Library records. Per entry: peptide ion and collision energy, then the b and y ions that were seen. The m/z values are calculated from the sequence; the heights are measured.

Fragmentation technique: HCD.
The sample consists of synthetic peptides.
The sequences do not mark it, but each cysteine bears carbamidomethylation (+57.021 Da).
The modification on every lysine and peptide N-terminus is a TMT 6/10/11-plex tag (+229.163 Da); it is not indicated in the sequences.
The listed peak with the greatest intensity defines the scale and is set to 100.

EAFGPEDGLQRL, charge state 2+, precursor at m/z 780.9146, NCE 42
132.102  2 = y1; 288.203  6 = y2; 359.213  67 = b1;
416.262  5 = y3; 430.250  53 = b2; 529.346  2 = y4;
577.318  36 = b3; 586.367  100 = y5; 634.340  42 = b4;
701.394  10 = y6; 715.367  4 = b11^2; 731.393  1 = b5;
830.437  1 = y7; 860.435  7 = b6; 927.489  6 = y8;
975.462  19 = b7; 984.511  11 = y9; 1032.484  17 = b8;
1131.579  6 = y10; 1145.568  4 = b9; 1202.616  10 = y11;
1273.626  3 = b10

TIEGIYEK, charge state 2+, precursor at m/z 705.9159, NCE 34
331.218  94 = b1; 376.276  87 = y1; 444.302  56 = b2;
505.318  37 = y2; 573.345  85 = b3; 630.366  50 = b4;
668.382  91 = y3; 743.450  70 = b5; 781.466  17 = y4;
838.487  100 = y5; 906.513  37 = b6; 967.530  82 = y6;
1035.556  50 = b7; 1080.614  67 = y7

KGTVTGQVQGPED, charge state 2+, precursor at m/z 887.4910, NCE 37
134.045  1 = y1; 263.087  5 = y2; 360.140  37 = y3;
417.162  17 = y4; 501.821  15 = b6^2; 545.220  3 = y5;
565.850  100 = b7^2; 587.428  14 = b1; 615.385  29 = b8^2;
644.450  4 = b2; 679.414  20 = b9^2; 707.925  8 = b10^2;
745.497  9 = b3; 820.972  1 = b12^2; 844.566  10 = b4;
945.613  6 = b5; 1002.635  8 = b6; 1130.693  30 = b7;
1229.762  11 = b8; 1357.820  6 = b9; 1414.842  2 = b10